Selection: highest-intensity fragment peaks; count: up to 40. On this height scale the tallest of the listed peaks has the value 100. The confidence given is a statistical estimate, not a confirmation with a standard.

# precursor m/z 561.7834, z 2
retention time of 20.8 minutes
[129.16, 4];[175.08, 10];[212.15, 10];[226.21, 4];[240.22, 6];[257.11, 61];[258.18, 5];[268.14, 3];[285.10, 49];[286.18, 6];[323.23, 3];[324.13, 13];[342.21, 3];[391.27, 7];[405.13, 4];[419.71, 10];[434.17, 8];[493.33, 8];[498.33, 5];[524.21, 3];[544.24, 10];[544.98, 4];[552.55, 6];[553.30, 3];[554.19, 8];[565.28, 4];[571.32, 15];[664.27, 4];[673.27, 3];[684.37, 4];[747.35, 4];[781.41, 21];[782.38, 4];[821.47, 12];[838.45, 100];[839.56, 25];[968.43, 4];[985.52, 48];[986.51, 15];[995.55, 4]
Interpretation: HFGPIHC[+57.0215]VR, probability 99%
Modifications: carbamidomethylation on C7 | Monoisotopic mass: 1121.5553 Da | Precursor error: -2.7 ppm | Explained intensity: 82% | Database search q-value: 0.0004 | Protein: Serine-threonine kinase receptor-associated protein (STRAP, Q9Y3F4) | Observed mass: 1121.552 Da
Peak identities: y1 +R (175.08), y3 +C[+57.0215]V (434.17), y4 +H (571.32), y5 +I (684.37), y6 +P (781.41), y6²⁺ (391.27), y7 +G (838.45), y7²⁺ (419.71), y8 +F (985.52), y8²⁺ (493.33), b2 +HF (285.10), b3 +G (342.21), y4-NH3 (554.19), y8-NH3 (968.43), b3-H2O (324.13), a2 (257.11), a5 (524.21), y7-NH3 or a7 (821.47), y6 13C (782.38), y7 13C (839.56), y8 13C (986.51)

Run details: Species: Homo sapiens. Conditions of this sample: run type: fraction series; strain: HCCLM3; material: cultured cells; health: hepatocellular carcinoma; medium: DMEM with 10% fetal bovine serum; extract: whole-cell lysate tryptic peptides, high-pH reversed-phase fractionated; fraction: 5. Digest: trypsin. Spectra from Q Exactive HF, fragmentation method HCD. MS2 resolution: low (0.5 m/z tolerance).